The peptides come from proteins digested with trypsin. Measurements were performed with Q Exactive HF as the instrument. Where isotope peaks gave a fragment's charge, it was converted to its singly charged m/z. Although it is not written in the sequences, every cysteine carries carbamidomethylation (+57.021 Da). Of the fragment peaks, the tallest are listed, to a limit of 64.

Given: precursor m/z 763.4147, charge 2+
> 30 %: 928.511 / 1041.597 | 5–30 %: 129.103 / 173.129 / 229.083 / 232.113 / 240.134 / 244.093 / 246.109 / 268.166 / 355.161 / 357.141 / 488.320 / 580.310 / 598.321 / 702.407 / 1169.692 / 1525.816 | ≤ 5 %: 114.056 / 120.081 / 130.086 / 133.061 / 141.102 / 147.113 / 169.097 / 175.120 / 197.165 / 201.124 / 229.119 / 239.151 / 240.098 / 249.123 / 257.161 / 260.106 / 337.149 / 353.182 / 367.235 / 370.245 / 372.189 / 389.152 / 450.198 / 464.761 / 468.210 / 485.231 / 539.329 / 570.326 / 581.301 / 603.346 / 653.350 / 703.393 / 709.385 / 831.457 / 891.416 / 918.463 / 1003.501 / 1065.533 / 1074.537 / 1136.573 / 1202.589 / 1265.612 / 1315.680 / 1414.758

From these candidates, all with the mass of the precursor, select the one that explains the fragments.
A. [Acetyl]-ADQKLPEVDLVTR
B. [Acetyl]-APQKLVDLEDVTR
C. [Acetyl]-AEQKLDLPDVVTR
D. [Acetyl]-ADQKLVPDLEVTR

A ([Acetyl]-ADQKLPEVDLVTR). Matches (b and y ions) = 13 for A, 2 for B, 2 for C and 10 for D.

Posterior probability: 99%
Ion assignments: 114.06 = b1; 173.13 = int(VT-CO); 175.12 = y1; 201.12 = int(VT); 229.08 = b2; 229.12 = int(EV); 244.09 = int(DQ); 257.16 = int(QK); 357.14 = b3; 370.25 = int(QKL); 372.19 = int(DQK); 464.76 = y8 2+; 468.21 = b4-NH3; 485.23 = b4; 488.32 = y4; 570.33 = a5; 580.31 = b5-H2O; 598.32 = b5; 603.35 = y5; 653.35 = int(PEVDLV); 831.46 = y7; 928.51 = y8; 1041.60 = y9; 1169.69 = y10; 1525.82 = precursor